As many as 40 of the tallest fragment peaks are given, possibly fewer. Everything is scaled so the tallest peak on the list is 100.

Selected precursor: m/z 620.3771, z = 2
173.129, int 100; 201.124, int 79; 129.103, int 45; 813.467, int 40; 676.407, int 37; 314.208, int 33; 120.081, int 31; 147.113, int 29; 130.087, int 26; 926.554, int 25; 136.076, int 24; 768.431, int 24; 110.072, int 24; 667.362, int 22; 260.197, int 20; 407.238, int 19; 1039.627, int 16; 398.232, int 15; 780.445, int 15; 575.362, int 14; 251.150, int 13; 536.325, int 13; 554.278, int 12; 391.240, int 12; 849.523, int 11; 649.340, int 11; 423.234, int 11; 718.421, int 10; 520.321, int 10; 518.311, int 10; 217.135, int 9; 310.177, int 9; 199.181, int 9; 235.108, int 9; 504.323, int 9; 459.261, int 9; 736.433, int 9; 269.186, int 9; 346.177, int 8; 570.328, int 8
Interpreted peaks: 147.113 is y1+; 260.197 is y2+; 391.240 is y3+; 504.323 is y4+; 575.362 is y5+; 676.407 is y6+; 813.467 is y7+; 407.238 is y7++; 926.554 is y8+; 1039.627 is y9+; 520.321 is y9++; 201.124 is b2+; 314.208 is b3+; 736.433 is b7+; 849.523 is b8+; 129.103 is y1-H2O+; 130.087 is y1-NH3+; 398.232 is y7-H2O++; 718.421 is b7-H2O+; 173.129 is a2+; 251.150 is internal LH; 423.234 is internal LHTA; 110.072 is immonium H
ID: TVILHTALMLK, 0.99
PTMs: none
Elemental formula: C57H102N14O14S
Theoretical neutral mass: 1238.7421 Da
Precursor mass error: -1.9 ppm
Matched intensity: 72%
Neutral mass: 1238.740 Da
Order taken from the database: T1-V2

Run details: This sample is of Homo sapiens origin. Note that fragmentation was by HCD.